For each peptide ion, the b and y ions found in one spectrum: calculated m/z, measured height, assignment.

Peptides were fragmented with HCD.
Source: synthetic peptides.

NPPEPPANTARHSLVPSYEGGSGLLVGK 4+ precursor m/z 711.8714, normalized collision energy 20
147.113 5 y1
204.134 15 y2
212.103 20 b2
303.203 7 y3
438.198 5 b4
458.759 3 y10++
527.943 12 b15+++
540.290 6 y11++
586.392 10 y6
589.304 5 b17+++
632.333 100 y13++
673.424 7 y7
681.867 7 y14++
686.673 44 b19+++
705.680 34 b20+++
724.687 6 b21+++
730.446 12 y8
741.876 11 b14++
787.467 55 y9
791.410 96 b15++
803.096 15 y24+++
810.400 8 b24+++
848.094 9 b25+++
878.461 46 y26+++
883.453 19 b17++
916.510 21 y10
964.984 10 b18++
1029.506 5 b19++
1079.573 7 y11
1166.605 6 y12
1263.658 8 y13

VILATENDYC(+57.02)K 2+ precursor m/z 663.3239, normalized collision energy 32
147.113 5 y1
213.160 100 b2
307.143 29 y2
326.244 21 b3
350.142 1 y5++
397.281 4 b4
414.663 1 y6++
465.187 3 y7++
470.207 23 y3
498.329 1 b5
500.706 1 y8++
557.248 1 y9++
585.234 11 y4
613.790 1 y10++
699.277 21 y5
828.319 15 y6
929.367 42 y7
1000.404 44 y8
1113.488 53 y9
1226.572 3 y10

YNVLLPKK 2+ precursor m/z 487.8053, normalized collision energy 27
147.113 11 y1
275.208 5 y2
278.114 100 b2
349.252 3 y6++
372.261 65 y3
377.182 31 b3
406.274 6 y7++
485.345 39 y4
490.266 11 b4
598.429 69 y5
603.350 3 b5
697.497 74 y6
811.540 32 y7

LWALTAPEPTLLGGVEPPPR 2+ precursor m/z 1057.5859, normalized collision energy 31
272.172 5 y2
300.171 22 b2
371.208 25 b3
466.277 38 y4
585.340 2 b5
595.320 3 y5
616.854 4 y12++
656.377 8 b6
729.901 5 y14++
751.410 3 y7
765.420 3 y15++
808.431 12 y8
921.515 5 y9
1034.599 3 y10
1232.700 26 y12
1361.742 4 y13
1458.795 100 y14
1529.832 18 y15
1630.880 14 y16
1743.964 2 y17
1815.001 3 y18

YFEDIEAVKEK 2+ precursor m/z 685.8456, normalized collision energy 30
147.113 16 y1
276.155 11 y2
311.139 62 b2
404.250 43 y3
440.182 11 b3
503.319 12 y4
530.780 17 y9++
555.209 22 b4
574.356 28 y5
604.314 25 y10++
668.293 4 b5
703.398 46 y6
816.483 30 y7
931.509 55 y8
967.441 4 b8
1060.552 100 y9
1207.620 19 y10